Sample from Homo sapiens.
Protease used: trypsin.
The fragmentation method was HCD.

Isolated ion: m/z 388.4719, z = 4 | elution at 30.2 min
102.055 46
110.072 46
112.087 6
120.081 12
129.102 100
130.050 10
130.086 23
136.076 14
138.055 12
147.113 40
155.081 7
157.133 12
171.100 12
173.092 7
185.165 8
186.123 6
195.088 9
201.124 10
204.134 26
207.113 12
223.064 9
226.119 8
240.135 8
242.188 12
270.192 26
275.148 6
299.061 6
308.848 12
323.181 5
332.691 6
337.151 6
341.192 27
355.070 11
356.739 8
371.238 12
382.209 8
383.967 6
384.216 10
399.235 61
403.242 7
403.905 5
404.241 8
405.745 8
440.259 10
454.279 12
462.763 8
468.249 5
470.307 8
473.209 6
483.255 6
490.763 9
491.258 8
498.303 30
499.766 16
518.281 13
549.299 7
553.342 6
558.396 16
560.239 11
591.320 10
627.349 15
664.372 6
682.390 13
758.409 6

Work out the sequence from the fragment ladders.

The neutral mass of the precursor (m/z 388.4719, 4+) is 1549.858 Da.

Series: y; read from: C-terminus; start: water plus a proton (19.018):
y1 147.113: +128.095 = K
y2 204.134: +57.021 = G
y3 341.192: +137.058 = H
y4 454.279: +113.087 = L/I
y5 553.342: +99.063 = V
y6 682.390: +129.048 = E
MH+ - last y ion: 868.48 = residues left unassigned

b series, read from the N-terminus, beginning at a proton (1.007):
b2 270.192: +269.185 = possibly L/I + R (order not shown)
b3 399.235: +129.043 = E
b4 498.303: +99.068 = V
b5 627.349: +129.046 = E

Joining the ladders at b 627.349 and y 682.390: 242.13 = possibly E + L/I, or K + N (order not shown)

So far the sequence reads [269.185]EVE[242.13]EVLHGK, with masses in place of the unread parts. Mass does not tell L from I, so L stands for either.

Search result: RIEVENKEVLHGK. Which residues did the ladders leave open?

Gap 269.185 -> RI (269.185)
Gap 242.13 -> NK (242.138)
Its calculated mass is 1549.858 Da, and the precursor gives 1549.858.

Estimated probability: 99%
Peaks accounted for:
102.055 → Imm-E
110.072 → Imm-H
112.087 → Imm-R-17
129.102 → y1-18
130.086 → y1-17
147.113 → y1
171.100 → y3(2+)
186.123 → y2-18
195.088 → int(HG)
204.134 → y2
270.192 → b2
308.848 → y8(3+)
323.181 → y3-18
332.691 → y6-18(2+)
341.192 → y3
371.238 → a3
382.209 → b3-17
383.967 → precursor-18(4+)
384.216 → precursor-17(4+)
399.235 → b3
405.745 → y7(2+)
454.279 → y4
462.763 → y8(2+)
470.307 → a4
490.763 → b8-18(2+)
491.258 → b8-17(2+)
498.303 → b4
499.766 → b8(2+)
518.281 → y9-18(2+)
549.299 → b9(2+)
553.342 → y5
627.349 → b5
664.372 → y6-18
682.390 → y6